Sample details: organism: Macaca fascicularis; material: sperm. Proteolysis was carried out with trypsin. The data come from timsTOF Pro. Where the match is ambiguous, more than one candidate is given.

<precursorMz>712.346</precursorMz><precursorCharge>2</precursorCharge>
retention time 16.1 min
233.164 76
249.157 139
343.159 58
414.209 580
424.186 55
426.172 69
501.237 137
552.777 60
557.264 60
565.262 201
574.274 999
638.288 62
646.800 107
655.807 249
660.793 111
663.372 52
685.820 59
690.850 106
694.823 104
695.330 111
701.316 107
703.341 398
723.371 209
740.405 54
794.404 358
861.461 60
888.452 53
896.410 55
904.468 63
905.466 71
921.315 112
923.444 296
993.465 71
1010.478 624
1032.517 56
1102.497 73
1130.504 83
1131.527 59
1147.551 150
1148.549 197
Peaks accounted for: 249.157 is a2, 414.209 is b3, 501.237 is b4, 565.262 is y10-H2O++, 574.274 is y10++, 646.800 is y11-H2O++, 655.807 is y11++, 701.316 is b6, 703.341 is precursor-H2O++, 723.371 is y6, 794.404 is y7, 923.444 is y8, 993.465 is y9-NH3, 1010.478 is y9, 1102.497 is b10, 1130.504 is y10-NH3, 1147.551 is y10, 1148.549 is y10 isotope
Peptide candidates:
1. LYHSEASSINFR: 0.99
Mods: none | Molecular formula: C63H94N18O20 | Matched intensity: 76% | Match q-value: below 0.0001